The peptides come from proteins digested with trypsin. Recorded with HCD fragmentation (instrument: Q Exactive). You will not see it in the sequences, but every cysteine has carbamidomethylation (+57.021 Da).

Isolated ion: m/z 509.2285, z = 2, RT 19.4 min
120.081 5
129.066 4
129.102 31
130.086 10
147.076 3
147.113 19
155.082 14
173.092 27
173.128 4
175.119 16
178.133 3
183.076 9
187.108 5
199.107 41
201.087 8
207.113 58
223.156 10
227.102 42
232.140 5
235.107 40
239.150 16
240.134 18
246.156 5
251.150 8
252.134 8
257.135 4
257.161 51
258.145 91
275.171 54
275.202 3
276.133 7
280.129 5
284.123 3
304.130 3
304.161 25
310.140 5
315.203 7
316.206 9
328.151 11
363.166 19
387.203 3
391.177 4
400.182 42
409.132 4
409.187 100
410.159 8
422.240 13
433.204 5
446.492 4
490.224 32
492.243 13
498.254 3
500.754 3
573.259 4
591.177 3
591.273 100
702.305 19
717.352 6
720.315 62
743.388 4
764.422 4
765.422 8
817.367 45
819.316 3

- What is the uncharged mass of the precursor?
  1016.442 Da, obtained as 2 × (m/z − 1.00728).

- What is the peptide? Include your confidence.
    EAPETGEER: firm

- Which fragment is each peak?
  a2 = 173.092, y1 = 175.119, b2-H2O = 183.076, int(PE-CO) = 199.107, b2 = 201.087, int(PE) = 227.102, b3-H2O = 280.129, y2 = 304.161, int(PET-H2O) = 310.140, int(PET) = 328.151, y7-H2O++ = 400.182, y7++ = 409.187, y3 = 433.204, y4 = 490.224, y5-H2O = 573.259, y5 = 591.273, y6-H2O = 702.305, y6 = 720.315, y7 = 817.367

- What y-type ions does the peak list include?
  y1, y2, y3, y4, y5, y6 and y7.

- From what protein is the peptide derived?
  Nucleolar protein 9 (NOP9, Q86U38), residues 74 to 82.

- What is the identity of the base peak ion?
  m/z 409.187 corresponds to y7++, i.e. the last 7 residues (PETGEER), charge 2+.